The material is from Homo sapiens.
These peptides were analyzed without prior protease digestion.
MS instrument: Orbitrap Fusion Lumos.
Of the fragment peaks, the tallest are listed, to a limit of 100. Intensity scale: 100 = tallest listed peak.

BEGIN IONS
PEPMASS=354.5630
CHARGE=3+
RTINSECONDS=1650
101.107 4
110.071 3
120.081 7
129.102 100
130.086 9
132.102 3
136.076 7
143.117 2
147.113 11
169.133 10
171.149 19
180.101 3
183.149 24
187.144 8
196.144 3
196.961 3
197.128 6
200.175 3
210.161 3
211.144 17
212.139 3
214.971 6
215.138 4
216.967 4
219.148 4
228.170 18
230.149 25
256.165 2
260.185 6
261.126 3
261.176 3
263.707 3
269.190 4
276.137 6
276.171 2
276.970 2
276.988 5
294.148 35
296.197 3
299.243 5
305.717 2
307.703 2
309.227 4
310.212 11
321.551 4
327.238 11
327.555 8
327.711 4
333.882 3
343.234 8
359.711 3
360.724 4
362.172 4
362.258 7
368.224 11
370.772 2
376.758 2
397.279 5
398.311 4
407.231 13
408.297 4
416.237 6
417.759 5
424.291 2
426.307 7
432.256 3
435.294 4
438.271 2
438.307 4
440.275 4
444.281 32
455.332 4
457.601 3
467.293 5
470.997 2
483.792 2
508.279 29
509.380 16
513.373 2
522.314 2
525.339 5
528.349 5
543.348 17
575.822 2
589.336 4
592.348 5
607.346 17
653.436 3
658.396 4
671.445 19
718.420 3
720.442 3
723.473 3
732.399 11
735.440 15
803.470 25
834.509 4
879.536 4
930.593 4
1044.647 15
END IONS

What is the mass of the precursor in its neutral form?
1060.667 Da [(m/z − 1.00728) × 3].

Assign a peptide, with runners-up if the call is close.
KVVKVTIM[+15.9949]K (prob. 99%)

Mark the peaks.
147.113 → y1
294.148 → y2
407.231 → y3
508.279 → y4
607.346 → y5
735.440 → y6
368.224 → y6 2+
834.509 → y7
417.759 → y7 2+
467.293 → y8 2+
228.170 → b2
327.238 → b3
455.332 → b4
129.102 → y1-H2O
130.086 → y1-NH3
230.149 → y2-CH4SO
276.137 → y2-H2O
343.234 → y3-CH4SO
444.281 → y4-CH4SO
543.348 → y5-CH4SO
589.336 → y5-H2O
671.445 → y6-CH4SO
718.420 → y6-NH3
359.711 → y6-NH3 2+
435.294 → y8-CH4SO 2+
210.161 → b2-H2O
211.144 → b2-NH3
309.227 → b3-H2O
310.212 → b3-NH3
438.307 → b4-NH3
269.190 → b5-NH3 2+
101.107 → a1
200.175 → a2
299.243 → a3
362.172 → TIM[+15.9949] internal
426.307 → VVKV internal

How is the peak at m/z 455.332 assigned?
m/z 455.332 is identified as b4, representing the first 4 residues (KVVK), charge 1+.